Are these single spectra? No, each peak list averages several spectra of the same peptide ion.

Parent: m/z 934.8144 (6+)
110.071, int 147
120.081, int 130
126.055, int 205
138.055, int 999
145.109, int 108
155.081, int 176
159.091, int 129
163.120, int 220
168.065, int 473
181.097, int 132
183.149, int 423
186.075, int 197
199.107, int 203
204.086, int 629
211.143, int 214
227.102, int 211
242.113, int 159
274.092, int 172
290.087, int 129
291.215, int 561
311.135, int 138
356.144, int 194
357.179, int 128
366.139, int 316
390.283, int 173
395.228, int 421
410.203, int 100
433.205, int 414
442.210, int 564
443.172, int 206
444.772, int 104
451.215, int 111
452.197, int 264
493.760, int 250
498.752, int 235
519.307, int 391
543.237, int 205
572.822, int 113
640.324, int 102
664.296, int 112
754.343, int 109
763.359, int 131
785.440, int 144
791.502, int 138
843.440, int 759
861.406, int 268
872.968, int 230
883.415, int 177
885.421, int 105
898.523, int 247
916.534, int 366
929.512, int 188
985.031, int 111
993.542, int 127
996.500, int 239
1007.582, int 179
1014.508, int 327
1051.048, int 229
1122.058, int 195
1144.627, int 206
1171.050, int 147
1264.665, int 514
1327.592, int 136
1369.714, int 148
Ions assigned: {"110.071": "imm H", "145.109": "intact tag", "155.081": "int(PG)", "181.097": "int(PT-H2O)", "183.149": "int(IP-CO)", "199.107": "int(PT)", "211.143": "int(IP)", "227.102": "int(PE)", "242.113": "int(PGS)", "291.215": "y1", "356.144": "int(PEE)", "357.179": "int(DQL)", "442.210": "b5-H2O++", "443.172": "int(PEES)", "451.215": "b5++", "498.752": "b6-H2O++", "519.307": "y3", "543.237": "int(PGSSVD)", "572.822": "y7++", "791.502": "y4", "843.440": "y20+++", "872.968": "y12++", "883.415": "b5-H2O", "916.534": "b6-H3PO4", "929.512": "y13++", "985.031": "y14-NH3++", "993.542": "y14++", "996.500": "b6-H2O", "1007.582": "y6", "1014.508": "b6", "1051.048": "y15++", "1122.058": "b18-H3PO4++", "1144.627": "y7", "1171.050": "b18++", "1264.665": "y20++", "1369.714": "y22++"}
Best match: [+144.1021]-SK[+144.1021]ES[+79.9663]TIPEESPNPDHPQVPTITLPLPGSSVDQLC[+57.0215]VDILHSEK[+144.1021]PMK[+144.1021]
ID confidence: uncertain, 50%
Also possible: [+144.1021]-S[+79.9663]K[+144.1021]ESTIPEESPNPDHPQVPTITLPLPGSSVDQLC[+57.0215]VDILHSEK[+144.1021]PMK[+144.1021] [outside chance, 35%]; [+144.1021]-SK[+144.1021]EST[+79.9663]IPEESPNPDHPQVPTITLPLPGSSVDQLC[+57.0215]VDILHSEK[+144.1021]PMK[+144.1021] [outside chance, 5%]
The doubt is over which residue is modified.
Source protein: Inter alpha-trypsin inhibitor, heavy chain 4 (Itih4, A6X935) | Protein positions: 728-772 | Taxon: Mus musculus

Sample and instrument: Sample species: Mus musculus. These are HCD spectra.